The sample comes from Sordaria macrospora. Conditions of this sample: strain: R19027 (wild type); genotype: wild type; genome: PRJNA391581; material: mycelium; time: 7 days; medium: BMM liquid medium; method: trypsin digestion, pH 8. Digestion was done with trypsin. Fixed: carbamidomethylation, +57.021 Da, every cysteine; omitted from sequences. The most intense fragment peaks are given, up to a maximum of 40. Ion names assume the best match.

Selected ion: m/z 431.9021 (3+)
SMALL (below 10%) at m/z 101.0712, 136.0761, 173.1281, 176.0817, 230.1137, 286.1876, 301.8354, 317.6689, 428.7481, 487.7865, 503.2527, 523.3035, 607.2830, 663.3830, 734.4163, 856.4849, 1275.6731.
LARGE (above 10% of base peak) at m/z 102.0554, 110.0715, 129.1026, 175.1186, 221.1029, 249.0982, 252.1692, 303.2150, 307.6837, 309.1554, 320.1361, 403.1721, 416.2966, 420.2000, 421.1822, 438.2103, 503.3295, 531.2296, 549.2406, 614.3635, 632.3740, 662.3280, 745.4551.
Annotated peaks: 175.1186: y1 +R | 303.2150: y2 +K | 416.2966: y3 +L | 503.3295: y4 +S | 252.1692: y4^2 | 632.3740: y5 +E | 745.4551: y6 +I | 487.7865: y8^2 +TQ | 523.3035: y9^2 +A | 249.0982: b2 +[Gln->pyro-Glu]-QH | 320.1361: b3 +A | 421.1822: b4 +T | 549.2406: b5 +Q | 662.3280: b6 +I | 286.1876: y2-NH3 | 614.3635: y5-H2O | 307.6837: y5-H2O^2 | 856.4849: y7-NH3 | 428.7481: y7-NH3^2 | 403.1721: b4-H2O | 531.2296: b5-H2O | 221.1029: a2 | 230.1137: internal TQ | 438.2103: internal HATQ | 101.0712: imm Q | 102.0554: imm E | 110.0715: imm H
Top hit: [Gln->pyro-Glu]-QHATQIESLKR
Match probability: 99%
Not ruled out: none in contention
Elemental formula: C55H92N18O18 | Theoretical neutral mass: 1292.6837 Da | Precursor mass error: +0.6 ppm | Source protein: Intracellular protein transport protein (SMACR_02371, A0A8S8ZQM3) | Residues: 825-835